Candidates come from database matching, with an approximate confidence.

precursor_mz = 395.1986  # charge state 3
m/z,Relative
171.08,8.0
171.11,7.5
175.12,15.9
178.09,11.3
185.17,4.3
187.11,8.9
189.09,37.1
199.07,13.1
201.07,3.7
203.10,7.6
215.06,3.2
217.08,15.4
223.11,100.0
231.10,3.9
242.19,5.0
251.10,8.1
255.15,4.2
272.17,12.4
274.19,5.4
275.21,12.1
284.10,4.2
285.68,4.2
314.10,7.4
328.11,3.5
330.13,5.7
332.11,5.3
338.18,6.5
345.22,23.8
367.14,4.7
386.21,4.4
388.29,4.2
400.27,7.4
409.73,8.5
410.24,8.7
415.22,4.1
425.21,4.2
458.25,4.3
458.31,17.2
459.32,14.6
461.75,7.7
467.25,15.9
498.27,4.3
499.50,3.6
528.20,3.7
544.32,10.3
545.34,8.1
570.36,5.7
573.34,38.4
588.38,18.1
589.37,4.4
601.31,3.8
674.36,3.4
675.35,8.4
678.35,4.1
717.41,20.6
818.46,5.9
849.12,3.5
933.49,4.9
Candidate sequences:
* SYDTEEALKK	0.99
Elemental formula: C51H82N12O20; Monoisotopic mass: 1182.5768 Da; Share of listed intensity explained: 39%; Taxon: Aquifex aeolicus; Precursor neutral mass: 1182.574 Da; Order taken from the database: S1-Y2
Peak assignments:
* 223.11 = a2
* 717.41 = y6
* 588.38 = y5
* 467.25 = y8++
* 459.32 = y4
* 275.21 = y2
* 410.24 = y7++ isotope
* 409.73 = y7++
* 251.10 = b2
* 818.46 = y7
* 330.13 = EEA internal
* 570.36 = y5-H2O
* 933.49 = y8
* 388.29 = y3
* 285.68 = y5-H2O++

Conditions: Sample source (organism): Aquifex aeolicus. Sample details: strain: VF5; material: cells; medium: SME mineral medium with H2/CO2 and thiosulfate; time: late exponential phase; extract: soluble fraction. The digestion used trypsin. The measurements used Q Exactive as the mass spectrometer and HCD for fragmentation.